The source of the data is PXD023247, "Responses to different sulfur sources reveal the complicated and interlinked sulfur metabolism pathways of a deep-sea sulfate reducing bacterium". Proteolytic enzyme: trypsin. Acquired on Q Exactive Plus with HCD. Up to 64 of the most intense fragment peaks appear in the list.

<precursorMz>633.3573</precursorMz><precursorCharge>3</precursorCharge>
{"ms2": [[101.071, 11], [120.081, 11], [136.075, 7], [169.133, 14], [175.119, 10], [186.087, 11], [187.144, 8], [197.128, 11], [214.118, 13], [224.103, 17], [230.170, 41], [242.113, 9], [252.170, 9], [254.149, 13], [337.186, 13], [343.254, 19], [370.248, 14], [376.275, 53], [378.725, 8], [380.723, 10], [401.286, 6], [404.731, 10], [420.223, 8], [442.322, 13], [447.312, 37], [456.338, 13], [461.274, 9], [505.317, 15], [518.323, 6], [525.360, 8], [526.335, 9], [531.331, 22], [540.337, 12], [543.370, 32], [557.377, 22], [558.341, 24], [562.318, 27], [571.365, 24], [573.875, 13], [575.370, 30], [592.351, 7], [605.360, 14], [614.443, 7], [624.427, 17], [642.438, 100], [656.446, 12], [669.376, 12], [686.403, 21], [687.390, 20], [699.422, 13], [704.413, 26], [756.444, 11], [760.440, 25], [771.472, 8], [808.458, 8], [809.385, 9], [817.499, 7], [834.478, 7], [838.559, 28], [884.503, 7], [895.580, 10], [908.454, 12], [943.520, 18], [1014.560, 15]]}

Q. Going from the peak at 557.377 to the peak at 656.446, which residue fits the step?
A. Peak-to-peak difference 99.069; matches valine (V), residue mass 99.068.

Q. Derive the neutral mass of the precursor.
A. Neutral mass = 3 × (m/z − 1.00728) = 1897.050 Da.

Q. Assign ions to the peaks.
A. y1 at 175.119, y3 at 401.286, y5 at 557.377, y6 at 656.446, y7 at 771.472, y9 at 943.520, y10 at 1014.560, b1 at 343.254, b2 at 456.338, b3 at 571.365, b4 at 699.422, b5 at 756.444, b6 at 884.503, a3 at 543.370, immonium Q at 101.071, whole tag at 230.170

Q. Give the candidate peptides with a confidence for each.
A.
1. (tmt)-ILDQGQAGDN(deam)VGVLLR	confident, 99%